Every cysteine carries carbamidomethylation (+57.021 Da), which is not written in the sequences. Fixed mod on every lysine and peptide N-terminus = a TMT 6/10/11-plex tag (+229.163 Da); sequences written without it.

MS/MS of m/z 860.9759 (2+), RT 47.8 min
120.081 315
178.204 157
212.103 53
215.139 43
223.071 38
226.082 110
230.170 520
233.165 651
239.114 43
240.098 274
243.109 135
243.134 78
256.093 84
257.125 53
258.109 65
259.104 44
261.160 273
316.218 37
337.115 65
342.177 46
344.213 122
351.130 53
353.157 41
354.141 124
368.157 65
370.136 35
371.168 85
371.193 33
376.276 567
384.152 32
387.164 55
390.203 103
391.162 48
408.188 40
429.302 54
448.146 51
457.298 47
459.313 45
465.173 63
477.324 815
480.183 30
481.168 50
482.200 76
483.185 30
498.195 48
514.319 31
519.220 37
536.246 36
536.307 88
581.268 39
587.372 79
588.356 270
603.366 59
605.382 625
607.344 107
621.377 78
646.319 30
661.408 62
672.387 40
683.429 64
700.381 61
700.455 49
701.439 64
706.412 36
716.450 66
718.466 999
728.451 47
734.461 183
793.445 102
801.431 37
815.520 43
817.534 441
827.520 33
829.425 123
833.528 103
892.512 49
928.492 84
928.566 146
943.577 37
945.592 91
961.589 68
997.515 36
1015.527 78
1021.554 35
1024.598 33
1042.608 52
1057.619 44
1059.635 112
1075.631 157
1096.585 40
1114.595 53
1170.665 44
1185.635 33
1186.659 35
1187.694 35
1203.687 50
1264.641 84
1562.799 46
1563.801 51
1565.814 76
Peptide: NLGGEEVSVACK
Reliability: 0.90
Alternatives: none found
PTMs: only the fixed ones | Theoretical neutral mass: 1719.9231 Da | Precursor mass error: +8.2 ppm | Explained intensity: 22% | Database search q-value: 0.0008 | Protein match: Alpha-2-HS-glycoprotein (Ahsg, P29699) | Protein positions: 237-248 | Species: Mus musculus | Neutral mass: 1719.937 Da | Cleavage: one end was not made by the enzyme
Peak assignments: whole tag = 230.170, a1 = 316.218, b1 = 344.213, y1 = 376.276, a2 = 429.302, b2 = 457.298, b3 = 514.319, y2 = 536.307, y3 = 607.344, a5 = 672.387, b5 = 700.381, y4 = 706.412, y5 = 793.445, a6 = 801.431, b6 = 829.425, y6 = 892.512, b7 = 928.492, b8-18 = 997.515, b8 = 1015.527, y7 = 1021.554, b9-18 = 1096.585, b9 = 1114.595, b10 = 1185.635, y10 = 1264.641

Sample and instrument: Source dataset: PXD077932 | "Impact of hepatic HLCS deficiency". Organism(s): Mus musculus. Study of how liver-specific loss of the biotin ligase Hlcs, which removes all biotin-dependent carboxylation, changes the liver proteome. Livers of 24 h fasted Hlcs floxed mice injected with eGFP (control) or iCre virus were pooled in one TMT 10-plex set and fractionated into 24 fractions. Recorded for this sample: run type: fraction series; material: liver; genotype: Hlcs floxed; time: 24 h fasted; tmt mix: eGFP-injected control and iCre-injected Hlcs liver knockout; fraction: 13. Proteolysis: trypsin. Fragment spectra were generated by HCD and measured on Orbitrap Fusion Lumos.